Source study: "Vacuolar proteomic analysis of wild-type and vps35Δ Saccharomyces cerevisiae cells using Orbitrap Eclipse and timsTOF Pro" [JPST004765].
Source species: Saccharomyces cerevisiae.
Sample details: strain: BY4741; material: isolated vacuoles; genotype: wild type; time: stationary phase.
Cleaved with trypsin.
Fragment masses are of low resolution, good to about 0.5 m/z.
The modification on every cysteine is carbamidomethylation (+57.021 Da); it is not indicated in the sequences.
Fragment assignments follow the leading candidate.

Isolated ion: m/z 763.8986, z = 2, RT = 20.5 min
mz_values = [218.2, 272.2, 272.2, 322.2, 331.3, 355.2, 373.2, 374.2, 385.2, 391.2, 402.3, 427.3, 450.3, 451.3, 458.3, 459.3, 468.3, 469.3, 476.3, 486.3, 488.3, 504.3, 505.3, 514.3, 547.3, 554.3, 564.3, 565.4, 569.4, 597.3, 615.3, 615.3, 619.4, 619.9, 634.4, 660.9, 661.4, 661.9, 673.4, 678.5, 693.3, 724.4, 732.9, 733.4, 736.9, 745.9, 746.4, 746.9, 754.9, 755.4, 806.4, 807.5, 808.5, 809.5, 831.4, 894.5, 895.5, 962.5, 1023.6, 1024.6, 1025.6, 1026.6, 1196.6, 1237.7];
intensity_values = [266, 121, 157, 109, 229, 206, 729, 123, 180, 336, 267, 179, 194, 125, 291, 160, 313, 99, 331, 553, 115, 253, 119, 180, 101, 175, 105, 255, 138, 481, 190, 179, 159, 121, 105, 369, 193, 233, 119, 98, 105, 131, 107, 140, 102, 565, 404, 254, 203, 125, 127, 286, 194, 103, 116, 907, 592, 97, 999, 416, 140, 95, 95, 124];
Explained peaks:
m/z 218.2: y2
m/z 272.2: b3-H2O
m/z 331.3: y3
m/z 373.2: b4-H2O
m/z 374.2: b4-H2O 13C
m/z 385.2: y4-NH3
m/z 391.2: b4
m/z 402.3: y4
m/z 476.3: a5
m/z 486.3: b5-H2O
m/z 504.3: b5
m/z 547.3: y5-H2O
m/z 565.4: y5
m/z 615.3: b6-H2O
m/z 619.4: y11 2+
m/z 678.5: y6
m/z 754.9: parent-H2O 2+
m/z 807.5: y7
m/z 831.4: b8-H2O
m/z 894.5: y8
m/z 895.5: y8 13C
m/z 962.5: b9
m/z 1023.6: y9
m/z 1024.6: y9 13C
m/z 1196.6: b11
m/z 1237.7: y11
Ranking:
  TSTTLESELYAIAK (high, 99%)
Modifications: none
Elemental formula: C67H111N15O25
Error: -3.2 ppm
Share of listed intensity explained: 53%
Cleavages seen: 10 of 13
Protein match: V-type proton ATPase subunit a, vacuolar isoform (VPH1, P32563)
Protein positions: 291-304
Organism: Saccharomyces cerevisiae
Observed mass: 1525.783 Da
Peptide ends: one end was not made by the enzyme